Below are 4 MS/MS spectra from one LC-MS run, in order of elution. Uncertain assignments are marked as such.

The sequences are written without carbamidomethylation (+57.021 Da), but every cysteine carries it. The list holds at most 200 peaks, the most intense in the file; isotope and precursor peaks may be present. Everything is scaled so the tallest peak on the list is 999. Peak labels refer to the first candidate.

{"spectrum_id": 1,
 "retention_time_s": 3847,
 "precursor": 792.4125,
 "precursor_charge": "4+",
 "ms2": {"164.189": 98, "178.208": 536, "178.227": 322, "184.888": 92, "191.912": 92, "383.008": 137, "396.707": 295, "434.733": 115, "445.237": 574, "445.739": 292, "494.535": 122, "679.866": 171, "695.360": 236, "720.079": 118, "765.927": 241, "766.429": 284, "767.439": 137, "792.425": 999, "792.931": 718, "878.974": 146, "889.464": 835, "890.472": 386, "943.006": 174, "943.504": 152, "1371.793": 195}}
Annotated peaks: y7 2+ = 396.707, y8 2+ = 445.237, y8 2+ 13C = 445.739, y6 = 695.360, b12 2+ = 765.927, b12 2+ 13C = 766.429, b14 2+ = 878.974, y8 = 889.464, y8 13C = 890.472, b15 2+ = 943.006, b15 2+ 13C = 943.504
Candidate peptides:
#1 LLK(+114.04)EVQPLHVVCPEQYTQPPPAQSHR with an M+1 precursor - low, 60%
#2 something unlisted - low, 40%

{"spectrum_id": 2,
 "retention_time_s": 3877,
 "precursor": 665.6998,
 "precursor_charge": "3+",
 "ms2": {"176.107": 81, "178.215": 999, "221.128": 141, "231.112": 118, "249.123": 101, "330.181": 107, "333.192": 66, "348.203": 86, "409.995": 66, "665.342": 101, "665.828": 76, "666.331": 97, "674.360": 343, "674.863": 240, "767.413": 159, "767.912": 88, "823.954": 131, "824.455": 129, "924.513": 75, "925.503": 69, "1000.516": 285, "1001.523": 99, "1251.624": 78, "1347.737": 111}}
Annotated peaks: a2 = 221.128, b2-H2O = 231.112, b2 = 249.123, b3-H2O = 330.181, y3 = 333.192, internal PHL = 348.203, y11 2+ = 674.360, y11 2+ 13C = 674.863, y13 2+ = 767.413, y13 2+ 13C = 767.912, y14 2+ = 823.954, y14 2+ 13C = 824.455, y8 = 1000.516, y8 13C = 1001.523, y11 = 1347.737
Candidate peptides:
#1 FTVISVPHLPEK(+114.04)QATGR with an M+1 precursor - fairly high, 90%
Explained intensity: 57%
Bonds covered: 6 of 16
From protein: Sorting nexin-33 (SNX33, Q8WV41)
Order taken from the database: F1-T2, S5-V6, P7-L9, P10-A14, T15-R17

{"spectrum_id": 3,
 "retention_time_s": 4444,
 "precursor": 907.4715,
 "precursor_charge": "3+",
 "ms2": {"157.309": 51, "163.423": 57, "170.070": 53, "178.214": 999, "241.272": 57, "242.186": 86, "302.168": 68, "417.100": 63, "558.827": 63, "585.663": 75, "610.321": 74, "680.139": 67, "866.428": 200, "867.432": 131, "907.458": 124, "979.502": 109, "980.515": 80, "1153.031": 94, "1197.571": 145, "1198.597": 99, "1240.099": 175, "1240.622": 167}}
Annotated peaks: b2 = 242.186, internal PGDQLV = 610.321, y8 = 866.428, y8 13C = 867.432, y9 = 979.502, y11 = 1197.571
Candidate peptides:
#1 LKPGDQLVSVNK(+114.04)ESMIGVSFEEAK with an M+1 precursor - low, 50%
#2 LK(+114.04)PGDQLVSVNKESMIGVSFEEAK with an M+1 precursor - very low, 10%
#3 something unlisted - low, 40%

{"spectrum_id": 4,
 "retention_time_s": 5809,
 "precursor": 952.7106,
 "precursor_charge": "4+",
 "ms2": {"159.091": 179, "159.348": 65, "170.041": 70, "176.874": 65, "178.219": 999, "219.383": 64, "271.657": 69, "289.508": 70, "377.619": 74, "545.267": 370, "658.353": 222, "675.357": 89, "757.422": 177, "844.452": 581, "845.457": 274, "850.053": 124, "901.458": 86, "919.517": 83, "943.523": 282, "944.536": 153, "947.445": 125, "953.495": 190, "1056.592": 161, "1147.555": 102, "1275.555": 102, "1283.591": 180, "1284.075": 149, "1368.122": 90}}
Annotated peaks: Imm-W = 159.091, y5 = 545.267, y6 = 658.353, y7 = 757.422, y8 = 844.452, y8 13C = 845.457, y9 = 943.523, b15 2+ = 947.445
Candidate peptides:
#1 QMDSNWTLMKMGLK(+114.04)DTPTQEDWLVSVLPEGSR with an M+1 precursor - very low, 35%
#2 QMDSNWTLMK(+114.04)MGLKDTPTQEDWLVSVLPEGSR with an M+1 precursor - very low, 20%
#3 something unlisted - low, 45%

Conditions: The biological material was derived from Homo sapiens. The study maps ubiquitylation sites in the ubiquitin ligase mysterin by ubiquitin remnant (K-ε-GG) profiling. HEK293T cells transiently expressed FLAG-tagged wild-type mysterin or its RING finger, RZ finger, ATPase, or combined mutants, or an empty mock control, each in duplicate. Sample conditions: strain: HEK293T; material: cells; genotype: mysterin RING finger mutant (H4014N) overexpression; extract: K-ε-GG ubiquitin remnant peptide enrichment. Proteins were proteolysed with trypsin. Tandem mass spectra were obtained on Orbitrap Fusion Lumos by means of HCD fragmentation.